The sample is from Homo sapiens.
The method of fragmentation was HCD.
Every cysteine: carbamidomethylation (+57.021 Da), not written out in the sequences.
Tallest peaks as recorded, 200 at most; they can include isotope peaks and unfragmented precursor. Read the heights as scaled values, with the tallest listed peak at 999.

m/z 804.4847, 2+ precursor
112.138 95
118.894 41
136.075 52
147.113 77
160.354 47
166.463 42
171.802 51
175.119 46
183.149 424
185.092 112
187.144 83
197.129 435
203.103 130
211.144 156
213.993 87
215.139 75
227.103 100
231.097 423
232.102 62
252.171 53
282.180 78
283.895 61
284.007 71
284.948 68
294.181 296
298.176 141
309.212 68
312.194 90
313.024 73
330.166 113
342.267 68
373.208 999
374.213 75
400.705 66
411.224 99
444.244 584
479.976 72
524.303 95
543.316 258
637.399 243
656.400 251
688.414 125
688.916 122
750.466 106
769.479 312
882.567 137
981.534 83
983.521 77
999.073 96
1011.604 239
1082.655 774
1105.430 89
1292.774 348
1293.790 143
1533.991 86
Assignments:
* 147.113 = y1
* 373.208 = y3
* 444.244 = y4
* 543.316 = y5
* 656.400 = y6
* 769.479 = y7
* 882.567 = y8
* 1011.604 = y9
* 1082.655 = y10
* 1292.774 = y12
* 215.139 = b2
* 688.414 = y13-H2O^2
* 197.129 = b2-H2O
* 298.176 = b3-H2O
* 187.144 = a2
* 183.149 = int. PI-CO
* 185.092 = int. TT-H2O
* 203.103 = int. TT
* 211.144 = int. PI
* 227.103 = int. PE
* 282.180 = int. PIA
* 294.181 = int. TPI-H2O
* 312.194 = int. TPI
* 411.224 = int. PIAE
* 374.213 = y3 13C
* 688.916 = y13-H2O^2 13C
Leading candidate: LTTPIAELLIVAPEK
Reliability: 0.99
Modified residues: none; Elemental formula: C75H130N16O22; Calculated monoisotopic mass: 1606.9546 Da; Matched intensity: 71%; Protein match: Coiled-coil domain-containing protein 106 (CCDC106, Q9BWC9); Position in protein: 215-229; Precursor neutral mass: 1606.955 Da